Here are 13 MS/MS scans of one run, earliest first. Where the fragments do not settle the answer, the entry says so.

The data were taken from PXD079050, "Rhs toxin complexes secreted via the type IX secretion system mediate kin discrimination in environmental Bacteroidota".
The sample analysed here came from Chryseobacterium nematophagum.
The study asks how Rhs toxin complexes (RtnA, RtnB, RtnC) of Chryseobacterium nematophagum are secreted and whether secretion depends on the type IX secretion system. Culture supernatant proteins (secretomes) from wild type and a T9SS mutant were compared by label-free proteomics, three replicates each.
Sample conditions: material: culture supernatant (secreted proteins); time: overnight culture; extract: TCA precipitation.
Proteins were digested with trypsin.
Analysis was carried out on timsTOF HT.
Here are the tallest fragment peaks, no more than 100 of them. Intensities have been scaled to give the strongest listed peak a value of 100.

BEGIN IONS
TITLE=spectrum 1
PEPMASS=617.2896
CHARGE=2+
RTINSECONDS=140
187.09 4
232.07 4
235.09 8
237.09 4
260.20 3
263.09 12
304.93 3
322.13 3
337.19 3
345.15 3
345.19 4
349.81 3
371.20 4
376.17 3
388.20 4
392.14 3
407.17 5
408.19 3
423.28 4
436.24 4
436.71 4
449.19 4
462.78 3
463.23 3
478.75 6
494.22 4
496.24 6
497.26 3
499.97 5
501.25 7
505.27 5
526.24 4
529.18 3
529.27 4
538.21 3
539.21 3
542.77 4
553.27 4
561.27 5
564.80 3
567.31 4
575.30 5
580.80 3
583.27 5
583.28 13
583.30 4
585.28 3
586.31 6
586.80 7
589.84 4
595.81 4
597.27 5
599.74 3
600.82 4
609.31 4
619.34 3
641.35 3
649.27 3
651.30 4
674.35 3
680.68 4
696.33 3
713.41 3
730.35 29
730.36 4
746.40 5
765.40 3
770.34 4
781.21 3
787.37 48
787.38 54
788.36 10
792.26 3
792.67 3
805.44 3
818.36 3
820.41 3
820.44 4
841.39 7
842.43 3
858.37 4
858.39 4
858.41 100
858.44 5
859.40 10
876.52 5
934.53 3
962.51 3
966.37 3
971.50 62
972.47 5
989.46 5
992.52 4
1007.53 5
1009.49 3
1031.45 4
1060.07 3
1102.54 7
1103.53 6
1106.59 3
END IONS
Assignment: MMIAGFSAYSR
Est. probability: 99%
Mass error: -2.9 ppm | Share of listed intensity explained: 44% | Observed mass: 1232.565 Da
Peaks accounted for: 235.09 = a2; 263.09 = b2; 376.17 = b3; 408.19 = y3-NH3; 496.24 = y4; 542.77 = y10-H2O++; 583.28 = y5; 651.30 = b6; 730.35 = y6; 770.34 = y7-NH3; 787.37 = y7; 841.39 = y8-NH3; 858.41 = y8; 971.50 = y9; 1102.54 = y10

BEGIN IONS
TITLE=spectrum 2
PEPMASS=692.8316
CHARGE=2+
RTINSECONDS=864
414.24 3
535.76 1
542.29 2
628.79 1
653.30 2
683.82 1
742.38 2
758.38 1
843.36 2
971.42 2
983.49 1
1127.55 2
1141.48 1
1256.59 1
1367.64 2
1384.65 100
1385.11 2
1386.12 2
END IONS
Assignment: RINGTNEDYFR
Est. probability: 60%
Observed mass: 1383.649 Da
Peaks accounted for: 542.29 = b5; 683.82 = prec-H2O++; 843.36 = y6

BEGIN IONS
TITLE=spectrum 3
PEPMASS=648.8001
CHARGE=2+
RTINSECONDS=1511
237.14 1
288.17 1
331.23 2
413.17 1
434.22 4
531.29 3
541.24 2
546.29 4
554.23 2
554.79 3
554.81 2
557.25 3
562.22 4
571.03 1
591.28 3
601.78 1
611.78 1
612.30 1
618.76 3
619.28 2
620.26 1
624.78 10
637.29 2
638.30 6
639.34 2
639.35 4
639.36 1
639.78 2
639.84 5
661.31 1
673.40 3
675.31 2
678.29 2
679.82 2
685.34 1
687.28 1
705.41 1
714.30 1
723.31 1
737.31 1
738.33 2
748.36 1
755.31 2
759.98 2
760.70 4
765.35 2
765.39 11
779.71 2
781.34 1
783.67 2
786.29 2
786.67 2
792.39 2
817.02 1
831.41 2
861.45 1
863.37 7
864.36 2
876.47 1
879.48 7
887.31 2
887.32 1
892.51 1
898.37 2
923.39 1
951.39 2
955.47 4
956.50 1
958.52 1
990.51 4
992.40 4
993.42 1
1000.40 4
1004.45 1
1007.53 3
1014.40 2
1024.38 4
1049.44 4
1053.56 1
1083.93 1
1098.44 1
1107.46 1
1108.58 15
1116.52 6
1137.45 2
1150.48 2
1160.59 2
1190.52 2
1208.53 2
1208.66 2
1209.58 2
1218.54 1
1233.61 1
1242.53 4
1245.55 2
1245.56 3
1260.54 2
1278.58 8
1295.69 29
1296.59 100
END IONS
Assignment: FRWEEDEGTK
Est. probability: 90%
Mass error: +5.7 ppm | Share of listed intensity explained: 32% | Observed mass: 1295.586 Da
Peaks accounted for: 434.22 = y4; 678.29 = y6; 863.37 = b6; 992.40 = b7; 993.42 = y8; 1049.44 = b8; 1150.48 = b9; 1296.59 = prec

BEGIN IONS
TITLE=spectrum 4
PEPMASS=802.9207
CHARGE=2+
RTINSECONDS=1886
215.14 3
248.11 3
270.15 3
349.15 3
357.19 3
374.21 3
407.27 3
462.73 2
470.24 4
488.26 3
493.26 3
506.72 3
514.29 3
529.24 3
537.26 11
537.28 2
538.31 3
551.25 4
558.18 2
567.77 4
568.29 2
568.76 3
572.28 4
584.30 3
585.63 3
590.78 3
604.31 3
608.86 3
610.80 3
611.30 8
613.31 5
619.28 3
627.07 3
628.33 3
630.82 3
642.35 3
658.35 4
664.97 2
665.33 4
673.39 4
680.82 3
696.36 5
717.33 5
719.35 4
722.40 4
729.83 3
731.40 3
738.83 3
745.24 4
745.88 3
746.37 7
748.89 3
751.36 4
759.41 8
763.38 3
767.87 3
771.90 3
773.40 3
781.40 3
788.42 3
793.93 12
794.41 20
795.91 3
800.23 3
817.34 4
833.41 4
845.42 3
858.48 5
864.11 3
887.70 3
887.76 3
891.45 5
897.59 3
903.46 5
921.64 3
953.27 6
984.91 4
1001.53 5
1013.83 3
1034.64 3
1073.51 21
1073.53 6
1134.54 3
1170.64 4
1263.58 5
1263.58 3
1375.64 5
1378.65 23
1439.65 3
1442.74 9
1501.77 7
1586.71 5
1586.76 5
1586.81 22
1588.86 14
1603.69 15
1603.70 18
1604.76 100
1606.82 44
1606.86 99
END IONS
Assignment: LIASFPMKNDNAQR
Est. probability: 90%
Mass error: +8.0 ppm | Share of listed intensity explained: 15% | Observed mass: 1603.827 Da
Peaks accounted for: 357.19 = y3-NH3; 374.21 = y3; 488.26 = y4; 493.26 = b9-NH3++; 537.26 = y9++; 610.80 = y10++; 680.82 = y12-H2O++; 717.33 = y6; 746.37 = y13++; 794.41 = prec-NH3++; 845.42 = y7; 1073.51 = y9; 1378.65 = y12

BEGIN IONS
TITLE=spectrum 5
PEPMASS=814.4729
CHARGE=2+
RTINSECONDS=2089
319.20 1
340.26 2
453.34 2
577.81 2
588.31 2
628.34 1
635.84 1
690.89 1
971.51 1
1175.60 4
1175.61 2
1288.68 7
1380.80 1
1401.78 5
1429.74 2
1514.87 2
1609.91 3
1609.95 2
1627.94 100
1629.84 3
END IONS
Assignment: ILIIGEGGRESALATK
Est. probability: 90%
Mass error: +0.5 ppm | Share of listed intensity explained: 91% | Observed mass: 1626.931 Da
Peaks accounted for: 319.20 = y3; 340.26 = b3; 453.34 = b4; 588.31 = y12++; 635.84 = y13-H2O++; 690.89 = b14++; 971.51 = y10-H2O; 1175.60 = y12; 1288.68 = y13; 1380.80 = b14; 1401.78 = y14; 1514.87 = y15; 1627.94 = prec

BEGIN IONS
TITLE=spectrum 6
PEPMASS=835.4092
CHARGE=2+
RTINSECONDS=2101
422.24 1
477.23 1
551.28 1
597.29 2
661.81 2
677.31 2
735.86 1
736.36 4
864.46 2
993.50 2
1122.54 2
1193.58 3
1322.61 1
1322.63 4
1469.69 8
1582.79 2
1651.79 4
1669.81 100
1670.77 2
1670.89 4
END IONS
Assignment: SLFEAEEKNAEGFAK
Est. probability: 99%
Mass error: +2.6 ppm | Share of listed intensity explained: 92% | Observed mass: 1668.804 Da
Peaks accounted for: 422.24 = y4; 477.23 = b4; 551.28 = y5; 597.29 = y11++; 661.81 = y12++; 677.31 = b6; 736.36 = y7; 864.46 = y8; 993.50 = y9; 1122.54 = y10; 1193.58 = y11; 1322.63 = y12; 1469.69 = y13; 1582.79 = y14; 1669.81 = prec

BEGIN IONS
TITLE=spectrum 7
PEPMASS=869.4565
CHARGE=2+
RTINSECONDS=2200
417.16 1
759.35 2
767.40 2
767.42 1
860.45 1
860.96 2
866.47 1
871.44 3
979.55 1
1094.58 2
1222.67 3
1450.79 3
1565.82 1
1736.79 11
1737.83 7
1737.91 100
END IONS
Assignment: ATDEVKDLVKDTFTR
Est. probability: 90%
Mass error: +2.3 ppm | Share of listed intensity explained: 85% | Observed mass: 1736.898 Da
Peaks accounted for: 417.16 = b4; 759.35 = b7; 767.40 = y6; 860.45 = prec-H2O++; 860.96 = prec-H2O++ 13C; 866.47 = y7; 979.55 = y8; 1094.58 = y9; 1222.67 = y10; 1450.79 = y12; 1565.82 = y13; 1737.91 = prec

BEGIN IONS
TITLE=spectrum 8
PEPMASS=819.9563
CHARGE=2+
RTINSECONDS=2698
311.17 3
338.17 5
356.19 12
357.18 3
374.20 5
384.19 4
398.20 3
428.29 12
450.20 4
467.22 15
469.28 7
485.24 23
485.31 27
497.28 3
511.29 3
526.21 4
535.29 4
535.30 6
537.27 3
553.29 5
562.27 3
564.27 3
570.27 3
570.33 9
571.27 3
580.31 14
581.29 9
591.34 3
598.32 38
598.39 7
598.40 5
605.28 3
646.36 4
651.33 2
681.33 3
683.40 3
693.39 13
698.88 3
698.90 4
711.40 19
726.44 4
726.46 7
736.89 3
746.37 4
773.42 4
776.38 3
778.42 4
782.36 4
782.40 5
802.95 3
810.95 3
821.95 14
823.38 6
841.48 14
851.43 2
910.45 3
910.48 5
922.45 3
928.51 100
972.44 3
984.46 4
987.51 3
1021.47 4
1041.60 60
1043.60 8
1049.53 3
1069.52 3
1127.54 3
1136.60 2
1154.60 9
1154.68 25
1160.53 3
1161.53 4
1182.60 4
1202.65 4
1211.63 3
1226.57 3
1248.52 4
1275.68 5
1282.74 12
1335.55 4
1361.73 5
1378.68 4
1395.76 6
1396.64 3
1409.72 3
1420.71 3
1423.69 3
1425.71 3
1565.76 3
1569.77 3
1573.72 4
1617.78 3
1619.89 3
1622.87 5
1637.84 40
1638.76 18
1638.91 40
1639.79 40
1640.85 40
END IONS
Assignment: EINQLISDQIGPIAK
Est. probability: 99%
Mass error: -0.5 ppm | Share of listed intensity explained: 55% | Observed mass: 1637.898 Da
Peaks accounted for: 356.19 = internal INQ; 357.18 = b3; 428.29 = y4; 467.22 = b4-H2O; 469.28 = internal INQL; 485.24 = b4; 485.31 = y5; 570.33 = a5; 580.31 = b5-H2O; 581.29 = b5-NH3; 598.32 = b5; 598.39 = y6; 693.39 = b6-H2O; 698.90 = y13++; 711.40 = b6; 726.46 = y7; 810.95 = prec-H2O++; 841.48 = y8; 928.51 = y9; 1041.60 = y10; 1136.60 = b10-H2O; 1154.60 = b10; 1154.68 = y11; 1211.63 = b11; 1282.74 = y12; 1638.91 = prec

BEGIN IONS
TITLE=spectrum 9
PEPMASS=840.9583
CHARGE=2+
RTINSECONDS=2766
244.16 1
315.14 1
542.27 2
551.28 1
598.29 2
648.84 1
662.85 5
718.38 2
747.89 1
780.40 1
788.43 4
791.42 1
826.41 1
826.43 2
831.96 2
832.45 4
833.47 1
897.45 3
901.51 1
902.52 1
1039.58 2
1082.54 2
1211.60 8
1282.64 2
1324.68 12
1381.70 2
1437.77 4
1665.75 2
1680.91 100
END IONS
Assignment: RDVNLNNAWQLIPK
Est. probability: 90%
Mass error: -5.2 ppm | Share of listed intensity explained: 25% | Observed mass: 1679.902 Da
Peaks accounted for: 244.16 = y2; 542.27 = b9++; 662.85 = b11++; 826.41 = b7; 831.96 = prec-H2O++; 832.45 = prec-NH3++; 897.45 = b8; 1211.60 = b10; 1324.68 = b11; 1437.77 = b12

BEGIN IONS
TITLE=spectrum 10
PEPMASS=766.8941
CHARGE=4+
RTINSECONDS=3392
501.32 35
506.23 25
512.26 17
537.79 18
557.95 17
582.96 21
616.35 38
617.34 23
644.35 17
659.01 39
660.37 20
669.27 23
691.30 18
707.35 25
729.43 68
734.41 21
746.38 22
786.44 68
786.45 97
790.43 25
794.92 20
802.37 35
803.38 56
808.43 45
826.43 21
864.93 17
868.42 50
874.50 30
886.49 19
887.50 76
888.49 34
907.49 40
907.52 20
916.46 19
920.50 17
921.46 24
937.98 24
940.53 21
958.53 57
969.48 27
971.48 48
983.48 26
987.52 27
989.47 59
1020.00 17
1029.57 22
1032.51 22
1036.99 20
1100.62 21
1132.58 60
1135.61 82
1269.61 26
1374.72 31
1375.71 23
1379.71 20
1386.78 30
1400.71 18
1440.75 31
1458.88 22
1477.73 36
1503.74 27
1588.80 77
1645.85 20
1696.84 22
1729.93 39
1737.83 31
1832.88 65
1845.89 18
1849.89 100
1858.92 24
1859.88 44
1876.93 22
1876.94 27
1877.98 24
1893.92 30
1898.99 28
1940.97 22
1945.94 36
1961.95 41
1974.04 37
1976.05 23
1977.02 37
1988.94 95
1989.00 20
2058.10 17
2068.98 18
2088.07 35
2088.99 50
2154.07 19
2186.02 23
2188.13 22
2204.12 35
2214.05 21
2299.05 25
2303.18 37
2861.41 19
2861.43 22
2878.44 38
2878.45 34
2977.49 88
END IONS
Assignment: SVLDKETESLLNM[Oxidation]VDLEEETIEEVKR
Est. probability: 90%
Mass error: +9.9 ppm | Share of listed intensity explained: 23% | Observed mass: 3063.547 Da
Peaks accounted for: 660.37 = y5; 794.92 = y13++; 868.42 = y14++; 874.50 = y7; 916.46 = y15-H2O++; 971.48 = b9-H2O; 989.47 = b9; 1132.58 = y9; 1374.72 = y11; 1588.80 = y13; 1832.88 = y15-NH3; 1849.89 = y15; 1945.94 = y16-NH3; 2861.41 = y24-NH3; 2878.44 = y24; 2977.49 = y25

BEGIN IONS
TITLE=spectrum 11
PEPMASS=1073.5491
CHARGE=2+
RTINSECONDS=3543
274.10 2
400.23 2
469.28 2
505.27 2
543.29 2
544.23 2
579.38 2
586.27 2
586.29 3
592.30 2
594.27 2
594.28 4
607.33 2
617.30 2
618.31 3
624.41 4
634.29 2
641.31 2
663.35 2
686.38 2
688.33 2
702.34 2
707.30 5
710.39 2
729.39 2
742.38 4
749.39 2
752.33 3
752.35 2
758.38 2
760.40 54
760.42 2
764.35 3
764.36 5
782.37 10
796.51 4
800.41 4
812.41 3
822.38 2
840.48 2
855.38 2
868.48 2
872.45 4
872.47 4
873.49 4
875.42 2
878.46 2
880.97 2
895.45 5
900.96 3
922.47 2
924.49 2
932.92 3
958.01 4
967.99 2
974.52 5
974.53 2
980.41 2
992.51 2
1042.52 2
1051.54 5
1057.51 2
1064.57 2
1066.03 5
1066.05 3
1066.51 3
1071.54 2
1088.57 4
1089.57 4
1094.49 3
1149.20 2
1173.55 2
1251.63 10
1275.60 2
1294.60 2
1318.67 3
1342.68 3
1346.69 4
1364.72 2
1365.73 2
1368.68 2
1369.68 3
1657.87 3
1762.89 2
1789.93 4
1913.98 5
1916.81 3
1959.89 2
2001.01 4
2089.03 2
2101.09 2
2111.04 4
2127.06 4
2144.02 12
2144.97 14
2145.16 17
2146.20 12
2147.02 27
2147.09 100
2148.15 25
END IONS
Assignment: ADSLTFFIYNTLPGTTSAAR
Est. probability: 90%
Mass error: +4.4 ppm | Share of listed intensity explained: 24% | Observed mass: 2145.084 Da
Peaks accounted for: 274.10 = b3; 505.27 = y5; 617.30 = b6-H2O; 663.35 = y7; 742.38 = y8-H2O; 760.40 = y8; 764.36 = b7-H2O; 782.37 = b7; 873.49 = y9; 895.45 = b8; 974.53 = y10; 1071.54 = y11-NH3; 1088.57 = y11; 1089.57 = y11 13C; 1251.63 = y12; 1346.69 = y13-H2O; 1364.72 = y13; 1365.73 = y13 13C; 1368.68 = b12-H2O; 1369.68 = b12-NH3

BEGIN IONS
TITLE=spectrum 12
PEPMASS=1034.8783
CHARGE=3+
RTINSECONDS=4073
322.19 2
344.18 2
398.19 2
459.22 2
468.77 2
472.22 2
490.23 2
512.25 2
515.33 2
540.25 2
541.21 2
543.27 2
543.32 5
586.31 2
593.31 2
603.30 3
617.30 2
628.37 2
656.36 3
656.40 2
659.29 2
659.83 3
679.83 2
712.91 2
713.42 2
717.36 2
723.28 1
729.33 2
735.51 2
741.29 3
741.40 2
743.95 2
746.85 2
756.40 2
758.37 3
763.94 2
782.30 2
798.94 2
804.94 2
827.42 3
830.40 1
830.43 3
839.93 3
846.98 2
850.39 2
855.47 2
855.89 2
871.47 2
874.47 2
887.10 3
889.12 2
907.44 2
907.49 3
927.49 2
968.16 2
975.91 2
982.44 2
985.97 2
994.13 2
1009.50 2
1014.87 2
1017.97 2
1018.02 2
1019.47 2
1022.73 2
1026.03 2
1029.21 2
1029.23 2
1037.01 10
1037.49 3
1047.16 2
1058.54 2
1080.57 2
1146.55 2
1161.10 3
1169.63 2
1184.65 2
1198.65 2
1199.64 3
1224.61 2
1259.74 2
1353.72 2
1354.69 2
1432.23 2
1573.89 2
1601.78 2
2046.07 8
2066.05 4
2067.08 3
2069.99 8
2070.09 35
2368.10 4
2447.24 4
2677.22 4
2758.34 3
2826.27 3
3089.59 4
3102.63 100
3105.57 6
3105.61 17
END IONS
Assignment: KLDSVIENADIIITTTGNFNIVQGSHFR
Est. probability: 90%
Mass error: -0.5 ppm | Share of listed intensity explained: 39% | Observed mass: 3101.613 Da
Peaks accounted for: 322.19 = y2; 543.27 = b10++; 543.32 = b5; 603.30 = y5; 656.36 = b12++; 656.40 = b6; 659.83 = y11++; 679.83 = y12-NH3++; 712.91 = b13++; 804.94 = b15-H2O++; 830.43 = y7; 839.93 = y15++; 855.47 = b16-H2O++; 1029.21 = prec-NH3+++; 1058.54 = y19-NH3++; 1080.57 = b20++; 1198.65 = b11; 2046.07 = b19; 2447.24 = y22; 3102.63 = prec

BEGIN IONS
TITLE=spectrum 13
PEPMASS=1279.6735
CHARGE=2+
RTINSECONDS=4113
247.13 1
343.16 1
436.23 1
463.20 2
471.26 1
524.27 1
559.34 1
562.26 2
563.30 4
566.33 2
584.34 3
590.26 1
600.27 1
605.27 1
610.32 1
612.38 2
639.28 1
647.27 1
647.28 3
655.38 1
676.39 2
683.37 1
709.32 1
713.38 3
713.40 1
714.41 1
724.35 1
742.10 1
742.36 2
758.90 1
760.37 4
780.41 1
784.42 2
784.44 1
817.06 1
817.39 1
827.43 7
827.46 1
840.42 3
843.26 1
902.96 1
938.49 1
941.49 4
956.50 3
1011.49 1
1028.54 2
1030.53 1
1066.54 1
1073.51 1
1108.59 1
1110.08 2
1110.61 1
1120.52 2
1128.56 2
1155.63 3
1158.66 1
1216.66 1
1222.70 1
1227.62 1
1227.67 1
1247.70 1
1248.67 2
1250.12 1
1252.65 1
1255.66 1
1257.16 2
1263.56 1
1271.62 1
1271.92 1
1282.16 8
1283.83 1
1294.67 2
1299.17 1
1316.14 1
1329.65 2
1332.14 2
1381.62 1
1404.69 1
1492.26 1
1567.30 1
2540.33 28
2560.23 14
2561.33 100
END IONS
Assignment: ENVKIEAATQTFATITLQNYFR
Est. probability: 90%
Mass error: +5.8 ppm | Share of listed intensity explained: 11% | Observed mass: 2557.332 Da
Peaks accounted for: 343.16 = b3; 471.26 = b4; 566.33 = b5-H2O; 584.34 = b5; 713.38 = b6; 784.42 = b7; 840.42 = y6; 938.49 = b9-H2O; 941.49 = y7; 956.50 = b9; 1028.54 = b19-H2O++; 1066.54 = b10-H2O; 1108.59 = y19++; 1110.08 = b20-H2O++; 1155.63 = y9